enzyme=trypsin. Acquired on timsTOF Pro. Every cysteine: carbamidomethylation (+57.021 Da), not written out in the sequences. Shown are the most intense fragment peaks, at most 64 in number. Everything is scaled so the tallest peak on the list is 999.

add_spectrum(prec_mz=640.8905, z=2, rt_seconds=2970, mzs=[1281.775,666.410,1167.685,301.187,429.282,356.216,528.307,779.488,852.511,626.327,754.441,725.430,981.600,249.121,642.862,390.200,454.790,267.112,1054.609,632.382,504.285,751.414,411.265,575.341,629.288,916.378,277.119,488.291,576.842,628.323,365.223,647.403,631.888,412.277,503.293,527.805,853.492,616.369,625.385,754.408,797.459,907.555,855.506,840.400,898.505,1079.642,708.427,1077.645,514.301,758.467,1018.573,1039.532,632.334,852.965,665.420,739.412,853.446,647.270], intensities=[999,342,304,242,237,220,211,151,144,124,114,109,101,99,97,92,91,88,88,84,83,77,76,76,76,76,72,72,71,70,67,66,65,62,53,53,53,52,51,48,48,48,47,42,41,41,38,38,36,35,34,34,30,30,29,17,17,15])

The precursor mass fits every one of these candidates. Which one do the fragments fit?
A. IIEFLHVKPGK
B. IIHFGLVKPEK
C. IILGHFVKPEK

Result: A, IIEFLHVKPGK. b and y ions matched: 11 for A, 4 for B and 4 for C.

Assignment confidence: 99%
Fragment assignments: 301.187 y3 +PGK, 429.282 y4 +K, 665.420 y6 +HV, 1054.609 y9 +EFL, 527.805 y9²⁺, 1167.685 y10 +I, 356.216 b3 +IIE, 503.293 b4 +F, 616.369 b5 +L, 852.511 b7 +HV, 1077.645 b9 +KP, 575.341 y10-H2O²⁺, 631.888 parent-H2O²⁺, 632.382 parent-NH3²⁺, 390.200 internal IEF